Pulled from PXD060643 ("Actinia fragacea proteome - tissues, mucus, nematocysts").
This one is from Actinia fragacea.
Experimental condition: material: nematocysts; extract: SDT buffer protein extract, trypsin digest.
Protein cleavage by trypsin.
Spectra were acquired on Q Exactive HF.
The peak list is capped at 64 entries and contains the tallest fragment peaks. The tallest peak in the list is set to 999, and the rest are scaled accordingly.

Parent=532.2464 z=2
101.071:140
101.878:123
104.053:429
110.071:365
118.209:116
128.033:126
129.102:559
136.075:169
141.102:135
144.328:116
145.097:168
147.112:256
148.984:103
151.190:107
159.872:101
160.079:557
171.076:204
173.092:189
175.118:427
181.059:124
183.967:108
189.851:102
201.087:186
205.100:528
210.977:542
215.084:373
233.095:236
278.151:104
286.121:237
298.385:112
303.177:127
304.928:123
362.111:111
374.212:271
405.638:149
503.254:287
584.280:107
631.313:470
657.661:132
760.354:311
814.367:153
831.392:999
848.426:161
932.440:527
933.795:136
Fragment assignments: 175.12: y1, 303.18: y2, 374.21: y3, 503.25: y4, 631.31: y5, 760.35: y6, 831.39: y7, 932.44: y8, 233.10: b2, 814.37: y7-NH3, 215.08: b2-H2O, 286.12: b3-H2O, 205.10: a2, 145.10: TA-CO internal, 173.09: TA internal, 201.09: AE internal, 101.07: Q immonium, 104.05: M immonium
Shortlist:
1) MTAEQEAQR (99%)
Calculated monoisotopic mass: 1062.4764 Da
Share of listed intensity explained: 55%
Bonds covered: 8 of 8
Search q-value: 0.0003
Source protein: Filamin-A-like (LOC116303125, A0A6P8IN39)
Precursor neutral mass: 1062.478 Da
Order taken from the database: none